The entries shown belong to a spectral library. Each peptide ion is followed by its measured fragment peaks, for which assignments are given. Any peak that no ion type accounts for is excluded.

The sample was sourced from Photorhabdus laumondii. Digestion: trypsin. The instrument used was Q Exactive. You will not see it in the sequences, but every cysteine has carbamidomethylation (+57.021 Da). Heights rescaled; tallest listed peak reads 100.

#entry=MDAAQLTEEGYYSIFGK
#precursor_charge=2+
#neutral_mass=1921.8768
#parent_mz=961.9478
136.076 : 4.4 imm Y
143.082 : 6.2 internal-AA
147.113 : 6.9 y1
186.124 : 3.2 y2-H2O
187.072 : 6.9 internal-DA
200.103 : 15.5 internal-AQ
204.135 : 28.1 y2
214.155 : 4.8 internal-QL-CO
219.080 : 5.5 a2
242.150 : 6.0 internal-QL
247.075 : 43.7 b2
258.109 : 16.0 internal-DAA
271.140 : 19.3 internal-AAQ
313.187 : 5.0 internal-AQL
318.112 : 82.9 b3
351.203 : 51.9 y3
361.154 : 11.3 a4
371.139 : 6.5 b4-H2O
384.224 : 4.6 internal-AAQL
386.168 : 17.2 internal-DAAQ
389.149 : 31.6 b4
464.286 : 14.6 y4
471.193 : 5.9 internal-GYYS
500.184 : 5.6 b5-NH3
517.208 : 25.0 b5
551.320 : 31.6 y5
602.298 : 3.7 a6
613.268 : 3.5 b6-NH3
630.291 : 15.9 b6
713.331 : 5.2 b7-H2O
714.388 : 25.8 y6
731.341 : 4.2 b7
758.872 : 6.2 y13-H2O 2+
842.365 : 4.7 b8-H2O
860.387 : 3.5 b8
877.447 : 9.4 y7
934.468 : 39.0 y8
1045.493 : 4.6 y9-H2O
1063.511 : 30.2 y9
1174.549 : 5.9 y10-H2O
1192.554 : 39.4 y10
1275.585 : 5.2 y11-H2O
1293.602 : 100.0 y11
1388.671 : 9.2 y12-H2O
1406.686 : 58.7 y12
1517.720 : 15.6 y13-NH3
1534.748 : 15.8 y13
1605.771 : 6.7 y14
END
Confidence: near certain

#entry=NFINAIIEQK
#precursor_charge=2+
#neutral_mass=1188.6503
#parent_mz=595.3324
84.045 : 1.7 imm E-H2O
84.081 : 4.9 imm K-NH3
86.097 : 47.7 imm L/I
87.056 : 4.2 a1
101.071 : 1.9 imm Q
102.055 : 2.2 imm E
120.081 : 32.8 imm F
129.103 : 6.6 y1-H2O
130.086 : 3.3 y1-NH3
147.113 : 8.1 y1
157.134 : 4.3 internal-AI-CO
185.129 : 4.6 internal-AI
186.087 : 4.2 internal-NA
215.140 : 1.6 internal-IE-CO
228.135 : 3.5 internal-IN
233.165 : 5.7 internal-FI-CO
234.124 : 100.0 a2
243.131 : 2.0 internal-IE
245.093 : 3.3 b2-NH3
257.161 : 5.6 y2-H2O
258.109 : 1.8 internal-EQ
258.145 : 9.2 y2-NH3
261.160 : 2.7 internal-FI
262.119 : 44.5 b2
275.172 : 14.0 y2
299.172 : 18.4 internal-INA
356.219 : 1.7 internal-IIE
357.192 : 3.7 b3-H2O
358.175 : 3.2 b3-NH3
371.193 : 3.1 internal-IEQ
375.203 : 19.4 b3
386.204 : 14.3 y3-H2O
387.202 : 1.8 y3-H2O isotope
404.214 : 13.5 y3
412.256 : 9.4 internal-INAI
500.273 : 2.0 y4-NH3
517.299 : 21.5 y4
560.282 : 3.8 b5
630.383 : 9.8 y5
701.420 : 12.9 y6
798.436 : 5.2 y7-NH3
815.463 : 39.6 y7
911.517 : 2.7 y8-NH3
928.547 : 29.8 y8
END
Confidence: near certain

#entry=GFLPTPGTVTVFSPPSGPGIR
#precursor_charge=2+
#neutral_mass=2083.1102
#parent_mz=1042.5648
155.081 : 4.4 internal-PG
171.113 : 18.3 internal-GI
175.119 : 7.7 y1
177.103 : 15.6 a2
181.097 : 6.5 internal-PT-H2O
199.108 : 22.3 internal-PT
205.098 : 34.7 b2
238.119 : 8.0 internal-TPG-H2O
256.129 : 11.7 internal-TPG
312.192 : 5.7 internal-LPT
318.182 : 23.8 b3
353.183 : 5.2 internal-PTPG
355.198 : 15.5 internal-PGTV
415.234 : 5.3 b4
436.220 : 5.7 internal-PPSGP
442.279 : 4.9 y4
454.229 : 5.7 internal-PTPGT
456.246 : 9.6 internal-PGTVT
488.288 : 4.3 a5
499.299 : 6.1 y5
516.284 : 7.6 b5
553.299 : 9.4 internal-PTPGTV
555.315 : 12.6 internal-PGTVTV
683.384 : 8.8 y7
684.378 : 6.7 y7 isotope
763.415 : 7.0 y8-NH3
771.405 : 9.4 b8
775.921 : 15.5 y16-H2O 2+
780.437 : 100.0 y8
784.926 : 86.0 y16 2+
835.449 : 7.5 y17 2+
852.461 : 4.3 b9-H2O
867.469 : 57.3 y9
870.475 : 4.7 b9
874.971 : 11.3 y18-H2O 2+
875.474 : 16.3 y18-H2O 2+ isotope
883.978 : 31.6 y18 2+
940.518 : 13.5 y19 2+
1014.538 : 85.0 y10
1113.607 : 28.7 y11
1214.655 : 66.0 y12
1313.723 : 22.6 y13
1414.775 : 9.6 y14
1471.791 : 10.4 y15
1568.847 : 78.3 y16
1669.898 : 9.9 y17
1766.948 : 34.8 y18
END
Confidence: near certain

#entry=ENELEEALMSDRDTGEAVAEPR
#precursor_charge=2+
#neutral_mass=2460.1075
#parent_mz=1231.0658
175.119 : 6.9 y1
255.145 : 12.8 y2-NH3
272.172 : 100.0 y2
355.125 : 2.6 b3-H2O
373.134 : 3.9 b3
401.213 : 3.1 y3
468.205 : 2.2 b4-H2O
472.252 : 4.6 y4
571.323 : 2.1 y5
600.801 : 19.7 y11 2+
642.357 : 15.4 y6
744.301 : 2.0 b6
797.321 : 2.1 b7-H2O
815.348 : 4.1 b7
828.424 : 2.9 y8
859.411 : 14.9 y16 2+
911.405 : 2.3 b8-NH3
923.930 : 10.8 y17 2+
928.421 : 3.8 b8
929.467 : 27.6 y9
1026.480 : 3.0 y10-H2O
1044.503 : 4.6 y10
1044.998 : 9.5 y19 2+
1059.452 : 2.3 b9
1109.535 : 2.1 y20 2+
1166.537 : 9.9 y21 2+
1200.597 : 14.6 y11
1222.065 : 92.0 precursor-H2O 2+
1261.509 : 2.3 b11
1385.633 : 4.8 y13-NH3
1516.668 : 5.6 y14-NH3
1532.656 : 16.5 b13
1629.762 : 3.5 y15-NH3
1819.754 : 6.8 b16
1820.782 : 6.4 b16 isotope
1989.863 : 2.3 b18
2060.924 : 3.3 b19
2161.953 : 3.1 a20
2162.984 : 3.1 a20 isotope
2171.934 : 4.3 b20-H2O
2172.957 : 6.3 b20-NH3
2189.969 : 32.1 b20
END
Confidence: near certain